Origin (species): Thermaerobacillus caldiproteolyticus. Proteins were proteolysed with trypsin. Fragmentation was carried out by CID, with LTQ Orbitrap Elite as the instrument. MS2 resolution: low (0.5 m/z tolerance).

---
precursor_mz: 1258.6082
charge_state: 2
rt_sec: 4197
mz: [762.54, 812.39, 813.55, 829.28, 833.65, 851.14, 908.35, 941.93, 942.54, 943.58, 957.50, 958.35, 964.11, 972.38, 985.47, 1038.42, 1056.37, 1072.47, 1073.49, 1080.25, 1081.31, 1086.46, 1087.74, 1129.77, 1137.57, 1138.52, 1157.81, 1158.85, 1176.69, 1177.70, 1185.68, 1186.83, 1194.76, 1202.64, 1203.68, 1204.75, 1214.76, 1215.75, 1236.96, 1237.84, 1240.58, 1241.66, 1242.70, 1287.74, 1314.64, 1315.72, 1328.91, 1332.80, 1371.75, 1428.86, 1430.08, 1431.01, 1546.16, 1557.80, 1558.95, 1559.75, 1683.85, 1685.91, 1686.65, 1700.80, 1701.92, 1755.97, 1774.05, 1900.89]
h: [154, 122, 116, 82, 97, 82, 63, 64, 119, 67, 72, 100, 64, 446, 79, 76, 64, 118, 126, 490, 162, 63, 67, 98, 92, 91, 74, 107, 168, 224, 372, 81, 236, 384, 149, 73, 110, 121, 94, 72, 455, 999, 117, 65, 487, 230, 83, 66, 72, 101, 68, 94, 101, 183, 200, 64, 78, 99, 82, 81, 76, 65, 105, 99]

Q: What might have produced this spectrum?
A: IEDTDIERNVEGGEQSQLENLK [confident, 99%]

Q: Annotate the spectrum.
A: y11 (1202.64), y15 (1700.80), y15^2 (851.14), y19^2 (1080.25), y20^2 (1137.57), b8 (972.38), b9 (1086.46), b10 (1185.68), b11 (1314.64), b12 (1371.75), b13 (1428.86), b14 (1557.80), b15 (1685.91), b17 (1900.89), y8-NH3 (942.54), y15-NH3 (1683.85), b16-NH3 (1755.97), a10 (1157.81), y8-NH3 iso1 (943.58), b10 iso1 (1186.83), y11 iso1 (1203.68), b11 iso1 (1315.72), b14 iso1 (1558.95), y15 iso1 (1701.92)